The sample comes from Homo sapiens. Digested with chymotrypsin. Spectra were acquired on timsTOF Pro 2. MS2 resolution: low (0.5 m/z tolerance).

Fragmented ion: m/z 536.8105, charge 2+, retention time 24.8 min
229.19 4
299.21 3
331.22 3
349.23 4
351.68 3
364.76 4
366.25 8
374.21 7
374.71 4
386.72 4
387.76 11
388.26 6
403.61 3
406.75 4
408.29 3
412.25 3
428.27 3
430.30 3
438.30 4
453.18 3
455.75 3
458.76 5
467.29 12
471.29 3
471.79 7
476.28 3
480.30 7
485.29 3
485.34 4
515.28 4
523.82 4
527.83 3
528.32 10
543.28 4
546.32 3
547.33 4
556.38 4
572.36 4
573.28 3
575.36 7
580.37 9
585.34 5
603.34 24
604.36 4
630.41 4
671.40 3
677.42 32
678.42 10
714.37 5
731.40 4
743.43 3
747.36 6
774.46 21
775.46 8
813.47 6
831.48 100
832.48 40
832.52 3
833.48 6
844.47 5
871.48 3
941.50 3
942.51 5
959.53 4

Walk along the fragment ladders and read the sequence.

Given a precursor m/z of 536.8105 and a charge of 2+, the neutral mass equals 1071.606 Da.

Series: y; read from: C-terminus; start: water plus a proton (19.018):
y2 229.19: +210.17 = a gap (could be L/I + P, in either order)
y3 366.25: +137.06 = H
y4 467.29: +101.04 = T
y5 580.37: +113.08 = L/I
y6 677.42: +97.05 = P
y7 774.46: +97.04 = P
y8 831.48: +57.02 = G
y9 959.53: +128.05 = K/Q
End of the y ladder to MH+: 113.08 = L/I

For the b series, read from the N-terminus and start from a proton (1.007):
b? 299.21: +298.20 = a stretch of undetermined residues
b? 844.47: +545.26 = a stretch of undetermined residues
Remaining mass between the last b ion and MH+ - H2O: 210.13 = a gap (could be L/I + P, in either order)

From these steps alone: L(K/Q)GPPLTH[210.17]. Any L could be I.

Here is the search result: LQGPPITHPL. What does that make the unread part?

- PL: calculated 210.137, observed 210.17
Whole peptide: calculated 1071.608 Da, measured 1071.606.

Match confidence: 99%
Identified fragments:
- 229.19: y2+
- 299.21: b3+
- 366.25: y3+
- 387.76: y7++
- 467.29: y4+
- 476.28: b5-NH3+
- 580.37: y5+
- 677.42: y6+
- 678.42: y6+ 13C
- 774.46: y7+
- 775.46: y7+ 13C
- 813.47: y8-H2O+
- 831.48: y8+
- 832.48: y8+ 13C
- 844.47: b8+
- 942.51: y9-NH3+
- 959.53: y9+